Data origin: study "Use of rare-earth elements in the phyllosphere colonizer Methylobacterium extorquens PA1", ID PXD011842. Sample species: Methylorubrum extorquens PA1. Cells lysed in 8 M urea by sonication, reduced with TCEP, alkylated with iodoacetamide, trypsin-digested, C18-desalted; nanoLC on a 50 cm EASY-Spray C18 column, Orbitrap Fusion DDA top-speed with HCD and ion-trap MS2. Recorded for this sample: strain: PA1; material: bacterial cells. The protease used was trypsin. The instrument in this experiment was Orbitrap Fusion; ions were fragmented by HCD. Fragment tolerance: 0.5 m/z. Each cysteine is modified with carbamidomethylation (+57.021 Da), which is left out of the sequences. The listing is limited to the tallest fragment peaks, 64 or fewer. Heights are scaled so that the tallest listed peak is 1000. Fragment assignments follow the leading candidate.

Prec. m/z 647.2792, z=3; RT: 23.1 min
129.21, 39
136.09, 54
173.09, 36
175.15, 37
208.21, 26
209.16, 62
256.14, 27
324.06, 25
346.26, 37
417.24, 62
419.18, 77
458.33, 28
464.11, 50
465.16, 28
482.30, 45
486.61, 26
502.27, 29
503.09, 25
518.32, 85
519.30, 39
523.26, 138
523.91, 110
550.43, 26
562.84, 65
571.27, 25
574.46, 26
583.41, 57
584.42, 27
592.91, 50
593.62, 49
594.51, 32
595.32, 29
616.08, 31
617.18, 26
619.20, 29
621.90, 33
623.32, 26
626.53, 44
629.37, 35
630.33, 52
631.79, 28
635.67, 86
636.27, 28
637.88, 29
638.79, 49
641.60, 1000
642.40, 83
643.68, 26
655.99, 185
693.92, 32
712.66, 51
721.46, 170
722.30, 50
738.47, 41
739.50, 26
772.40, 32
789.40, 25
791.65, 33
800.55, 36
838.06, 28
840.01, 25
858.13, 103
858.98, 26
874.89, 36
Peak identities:
mz,ion
175.15,y1
346.26,y3
417.24,y4
518.32,y5
738.47,y7
562.84,y10²⁺
655.99,y12²⁺
858.13,y16²⁺
721.46,y13²⁺ or y7-NH3
641.60,p-H2O³⁺
136.09,imm(Y)
519.30,y5+i
Best hit: QPDGTMGERDDGYTAGNR
Reliability: 0.99
Molecular formula: C76H118N26O32S; Calculated monoisotopic mass: 1938.8126 Da; Precursor error: +1.6 ppm; Matched intensity: 47%; Precursor neutral mass: 1938.816 Da; Residues the ladder does not order: Q1-P2, D3-M6, G7-E8, R9-D11, G12-Y13, G16-N17